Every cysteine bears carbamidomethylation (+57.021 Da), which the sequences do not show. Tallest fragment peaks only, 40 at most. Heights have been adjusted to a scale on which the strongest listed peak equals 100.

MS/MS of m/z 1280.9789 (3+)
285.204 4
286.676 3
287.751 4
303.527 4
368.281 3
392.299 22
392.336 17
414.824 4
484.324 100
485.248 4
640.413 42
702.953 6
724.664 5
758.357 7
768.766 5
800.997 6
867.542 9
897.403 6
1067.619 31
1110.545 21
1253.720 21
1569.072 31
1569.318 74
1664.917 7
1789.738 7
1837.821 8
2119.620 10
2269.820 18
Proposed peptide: VFATEFSSQLPGTNSSTLIQSDNYSVAENIGVPIVR (about even)
Precursor neutral mass: 3839.915 Da
Labelled peaks: 484.324 = y(4), 640.413 = y(6), 867.542 = y(8), 1067.619 = y(10), 1253.720 = y(12), 1110.545 = b(10)

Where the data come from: In terms of species, the sample is from Schistosoma mansoni. Recorded for this sample: material: esophageal fragment; time: adult, 45 days after mouse infection. The digesting enzyme was trypsin.